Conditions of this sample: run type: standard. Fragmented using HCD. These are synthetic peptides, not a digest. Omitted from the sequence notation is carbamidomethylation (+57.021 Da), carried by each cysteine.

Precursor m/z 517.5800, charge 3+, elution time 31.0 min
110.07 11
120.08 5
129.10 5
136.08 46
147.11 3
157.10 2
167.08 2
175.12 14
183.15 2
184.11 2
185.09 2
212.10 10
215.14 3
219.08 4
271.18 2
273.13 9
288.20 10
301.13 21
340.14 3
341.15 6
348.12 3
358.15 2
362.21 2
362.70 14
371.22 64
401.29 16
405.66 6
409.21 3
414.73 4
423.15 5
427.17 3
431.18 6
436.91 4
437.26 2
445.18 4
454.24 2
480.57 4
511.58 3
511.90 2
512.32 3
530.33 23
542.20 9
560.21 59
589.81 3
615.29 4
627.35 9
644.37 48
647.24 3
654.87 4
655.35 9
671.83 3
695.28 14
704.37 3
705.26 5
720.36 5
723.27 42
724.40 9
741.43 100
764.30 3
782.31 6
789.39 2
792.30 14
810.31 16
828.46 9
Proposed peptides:
  HYGSDYSPNELLR (0.99)
Elemental formula: C68H99N19O23
Mass error: +1.3 ppm
Measured neutral mass: 1549.718 Da
Explained peaks: 110.07 (imm H) | 136.08 (imm Y) | 157.10 (int. SP-CO) | 167.08 (int. SP-H2O) | 175.12 (y1) | 184.11 (int. PN-CO) | 185.09 (int. SP) | 212.10 (int. PN) | 271.18 (y2-NH3) | 273.13 (a2) | 288.20 (y2) | 301.13 (b2) | 340.14 (b3-H2O) | 341.15 (int. PNE) | 358.15 (b3) | 362.21 (y6-H2O 2+) | 362.70 (y6-NH3 2+) | 371.22 (y6 2+) | 401.29 (y3) | 405.66 (b7 2+) | 414.73 (y7 2+) | 423.15 (int. YGSD) | 427.17 (b4-H2O) | 445.18 (b4) | 511.58 (prec-H2O 3+) | 511.90 (prec-NH3 3+) | 512.32 (y4-H2O) | 530.33 (y4) | 542.20 (b5-H2O) | 560.21 (b5) | 627.35 (y5-NH3) | 644.37 (y5) | 695.28 (a6) | 705.26 (b6-H2O) | 723.27 (b6) | 724.40 (y6-NH3) | 741.43 (y6) | 782.31 (a7) | 792.30 (b7-H2O) | 810.31 (b7) | 828.46 (y7)